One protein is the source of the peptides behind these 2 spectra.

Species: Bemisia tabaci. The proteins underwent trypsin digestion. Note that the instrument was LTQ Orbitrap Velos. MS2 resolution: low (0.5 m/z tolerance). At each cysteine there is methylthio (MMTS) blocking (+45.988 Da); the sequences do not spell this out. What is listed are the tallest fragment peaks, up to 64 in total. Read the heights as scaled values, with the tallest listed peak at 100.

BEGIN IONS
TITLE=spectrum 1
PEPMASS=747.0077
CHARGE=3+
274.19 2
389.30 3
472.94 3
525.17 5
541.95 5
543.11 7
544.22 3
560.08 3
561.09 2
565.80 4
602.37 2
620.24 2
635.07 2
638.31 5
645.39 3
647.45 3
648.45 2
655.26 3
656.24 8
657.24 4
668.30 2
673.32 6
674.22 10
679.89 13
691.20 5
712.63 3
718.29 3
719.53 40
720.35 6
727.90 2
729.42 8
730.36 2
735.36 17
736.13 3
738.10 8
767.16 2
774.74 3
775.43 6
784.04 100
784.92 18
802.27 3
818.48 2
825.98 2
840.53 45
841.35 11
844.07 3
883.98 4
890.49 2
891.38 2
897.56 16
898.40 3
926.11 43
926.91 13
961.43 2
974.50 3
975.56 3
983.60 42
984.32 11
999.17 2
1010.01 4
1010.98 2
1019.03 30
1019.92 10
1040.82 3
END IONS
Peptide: SDADGNIEGSYWGIGDDGVRR
Reliability: 0.99
Ions assigned:
  602.37 y5
  565.80 y10++
  647.45 y11++
  719.53 y13++
  784.04 y14++
  840.53 y15++
  897.56 y16++
  926.11 y17++
  983.60 y18++
  1019.03 y19++
  679.89 y19+++
  274.19 b3
  389.30 b4
  560.08 b6
  673.32 b7
  802.27 b8
  655.26 b7-H2O

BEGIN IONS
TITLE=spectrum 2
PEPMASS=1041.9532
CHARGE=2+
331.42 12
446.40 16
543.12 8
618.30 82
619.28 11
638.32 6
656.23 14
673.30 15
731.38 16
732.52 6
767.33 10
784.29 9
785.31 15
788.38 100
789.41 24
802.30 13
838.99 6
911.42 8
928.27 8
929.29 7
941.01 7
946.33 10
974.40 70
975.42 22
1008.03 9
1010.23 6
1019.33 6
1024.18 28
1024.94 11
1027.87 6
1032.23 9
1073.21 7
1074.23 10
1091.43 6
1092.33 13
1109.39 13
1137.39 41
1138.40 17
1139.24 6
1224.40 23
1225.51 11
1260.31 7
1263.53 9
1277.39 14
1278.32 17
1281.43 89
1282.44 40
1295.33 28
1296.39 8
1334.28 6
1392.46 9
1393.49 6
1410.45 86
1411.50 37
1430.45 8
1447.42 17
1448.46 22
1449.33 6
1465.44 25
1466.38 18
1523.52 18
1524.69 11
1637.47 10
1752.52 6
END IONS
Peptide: SDADGNIEGSYWGIGDDGVR
Reliability: 0.99
Ions assigned:
  618.30 y6
  731.38 y7
  788.38 y8
  974.40 y9
  1137.39 y10
  1224.40 y11
  1281.43 y12
  1410.45 y13
  1523.52 y14
  941.01 y18++
  673.30 b7
  802.30 b8
  946.33 b10
  1109.39 b11
  1295.33 b12
  1465.44 b14
  1752.52 b17
  1263.53 y12-H2O
  1392.46 y13-H2O
  838.99 y16-H2O++
  656.23 b7-NH3
  784.29 b8-H2O
  785.31 b8-NH3
  928.27 b10-H2O
  1091.43 b11-H2O
  1092.33 b11-NH3
  1277.39 b12-H2O
  1278.32 b12-NH3
  1334.28 b13-H2O
  1447.42 b14-H2O
  1448.46 b14-NH3
  543.12 b6-NH3 or y5-H2O
  1637.47 b16 or y15
  619.28 y6 isotope
  732.52 y7 isotope
  789.41 y8 isotope
  975.42 y9 isotope
  1138.40 y10 isotope
  1225.51 y11 isotope
  1282.44 y12 isotope
  1296.39 b12 isotope
  1411.50 y13 isotope
  1449.33 b14-NH3 isotope
  1466.38 b14 isotope
  1524.69 y14 isotope

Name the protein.
Cuticular protein (BEMITA_LOCUS11391, A0A9P0AHE9).

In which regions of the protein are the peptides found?
SDADGNIEGSYWGIGDDGVR (303-322), SDADGNIEGSYWGIGDDGVRR (303-323).

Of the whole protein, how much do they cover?
Residue count: 21 covered of 1207 total (2%).